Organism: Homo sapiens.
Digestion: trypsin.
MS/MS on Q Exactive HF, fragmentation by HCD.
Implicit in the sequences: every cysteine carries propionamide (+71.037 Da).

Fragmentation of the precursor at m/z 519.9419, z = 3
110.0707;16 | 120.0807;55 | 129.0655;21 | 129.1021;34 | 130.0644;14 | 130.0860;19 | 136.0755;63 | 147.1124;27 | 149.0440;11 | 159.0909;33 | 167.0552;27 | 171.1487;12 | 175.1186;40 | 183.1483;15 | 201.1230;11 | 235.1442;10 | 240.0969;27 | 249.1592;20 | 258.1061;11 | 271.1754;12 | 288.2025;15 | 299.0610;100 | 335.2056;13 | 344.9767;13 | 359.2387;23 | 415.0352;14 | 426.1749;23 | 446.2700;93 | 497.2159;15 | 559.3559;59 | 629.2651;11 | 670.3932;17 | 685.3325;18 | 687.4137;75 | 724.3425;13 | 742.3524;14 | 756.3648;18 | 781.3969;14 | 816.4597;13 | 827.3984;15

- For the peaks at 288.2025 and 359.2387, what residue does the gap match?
  The gap comes to 71.0362. The residue that fits is alanine (A), residue mass 71.0371.

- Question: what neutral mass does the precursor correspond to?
  First m/z − 1.00728, then × 3: 1556.804 Da.

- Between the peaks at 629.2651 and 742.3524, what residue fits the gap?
  Gap 113.0873: leucine or isoleucine (L/I), residue mass 113.0841.

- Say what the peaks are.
  m/z 159.09: immonium W
m/z 175.12: y1
m/z 201.12: int(LS)
m/z 240.10: b2-18
m/z 258.11: b2
m/z 271.18: y2-17
m/z 288.20: y2
m/z 335.21: y6-18^2
m/z 359.24: y3
m/z 426.17: b3-18
m/z 446.27: y4
m/z 497.22: b4-18
m/z 559.36: y5
m/z 629.27: b5
m/z 670.39: y6-17
m/z 687.41: y6
m/z 724.34: b6-18
m/z 742.35: b6
m/z 816.46: y7

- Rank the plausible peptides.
  EQWANLEQLSAIR
Conf.: 90%
Alternative assignments: none found

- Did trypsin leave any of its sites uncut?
  Missed cleavages: none.

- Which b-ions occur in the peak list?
  b2, b5 and b6.